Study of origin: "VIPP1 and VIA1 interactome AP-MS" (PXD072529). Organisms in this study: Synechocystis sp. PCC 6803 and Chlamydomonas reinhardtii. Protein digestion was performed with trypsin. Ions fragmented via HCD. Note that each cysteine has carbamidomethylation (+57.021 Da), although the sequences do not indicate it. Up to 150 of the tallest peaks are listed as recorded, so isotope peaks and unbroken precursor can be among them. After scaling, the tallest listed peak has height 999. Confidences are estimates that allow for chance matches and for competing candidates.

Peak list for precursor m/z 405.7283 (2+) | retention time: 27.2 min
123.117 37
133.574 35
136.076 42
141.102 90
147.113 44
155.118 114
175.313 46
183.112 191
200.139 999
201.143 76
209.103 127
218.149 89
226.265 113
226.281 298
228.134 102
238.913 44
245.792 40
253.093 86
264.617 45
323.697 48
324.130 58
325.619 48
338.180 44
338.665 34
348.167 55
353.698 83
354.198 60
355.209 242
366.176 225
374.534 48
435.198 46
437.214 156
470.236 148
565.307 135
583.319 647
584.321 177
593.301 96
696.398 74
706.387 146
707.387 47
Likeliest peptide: NILDHAK
Confidence: 0.99
Could also be: none close
Mods: none | Formula: C35H59N11O11 | Theoretical neutral mass: 809.4396 Da | Precursor error: +3.1 ppm | Matched intensity: 67% | Bonds covered: 6 of 6 | Order not shown by the fragments: none
Fragment annotation:
147.113: y1
200.139: a2
201.143: a2 M+1
209.103: internal HA
218.149: y2
228.134: b2
253.093: internal DH
324.130: internal DHA
338.180: y3-NH3
355.209: y3
366.176: internal LDH
437.214: internal LDHA
470.236: y4
565.307: y5-H2O
583.319: y5
584.321: y5 M+1
593.301: b5
696.398: y6